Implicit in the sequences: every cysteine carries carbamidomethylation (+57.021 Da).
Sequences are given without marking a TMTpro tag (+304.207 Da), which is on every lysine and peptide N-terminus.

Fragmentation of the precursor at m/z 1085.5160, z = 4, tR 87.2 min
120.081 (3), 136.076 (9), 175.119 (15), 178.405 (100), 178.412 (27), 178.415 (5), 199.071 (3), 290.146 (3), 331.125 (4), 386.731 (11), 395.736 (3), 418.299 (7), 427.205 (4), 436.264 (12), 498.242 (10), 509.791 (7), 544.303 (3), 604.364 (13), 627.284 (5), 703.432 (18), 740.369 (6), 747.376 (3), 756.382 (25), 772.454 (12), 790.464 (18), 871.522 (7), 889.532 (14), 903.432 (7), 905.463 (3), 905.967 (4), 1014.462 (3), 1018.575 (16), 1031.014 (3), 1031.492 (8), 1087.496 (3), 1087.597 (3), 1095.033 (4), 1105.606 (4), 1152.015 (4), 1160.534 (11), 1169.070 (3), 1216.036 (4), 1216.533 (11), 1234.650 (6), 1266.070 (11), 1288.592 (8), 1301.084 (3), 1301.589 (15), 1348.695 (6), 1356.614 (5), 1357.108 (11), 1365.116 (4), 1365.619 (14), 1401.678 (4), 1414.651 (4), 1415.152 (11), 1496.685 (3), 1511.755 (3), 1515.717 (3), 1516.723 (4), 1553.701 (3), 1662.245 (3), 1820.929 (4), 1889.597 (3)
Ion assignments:
  120.081 imm F
  136.076 imm Y
  175.119 y1
  290.146 y2
  331.125 int. SEN
  418.299 b1
  427.205 y3
  498.242 y4
  604.364 b3
  627.284 y5
  703.432 b4
  740.369 y6
  772.454 b5-H2O
  790.464 b5
  871.522 b6-H2O
  889.532 b6
  903.432 y7
  1014.462 y8-NH3
  1018.575 b7
  1031.492 y8
  1087.597 b8-H2O
  1105.606 b8
  1160.534 y9
  1216.036 y19 2+
  1216.533 y19 2+ 13C
  1234.650 b9
  1288.592 y10
  1301.084 y21 2+
  1348.695 b10
  1356.614 y22-NH3 2+
  1357.108 y22-NH3 2+ 13C
  1365.116 y22 2+
  1401.678 y11
  1414.651 y23 2+
  1415.152 y23 2+ 13C
  1511.755 b11
  1515.717 y12
  1516.723 y12 13C
Matches:
* LGEVSVESENYVQAVEEFQSCLNLQEQYLEAHDR with a sodium ion in place of a proton (+21.982 Da); the site is not settled | 0.90

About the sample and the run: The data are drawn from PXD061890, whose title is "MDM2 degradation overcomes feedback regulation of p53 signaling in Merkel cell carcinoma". The sample was sourced from Homo sapiens. enzyme=trypsin. Run on Orbitrap Fusion Lumos, fragmented with HCD.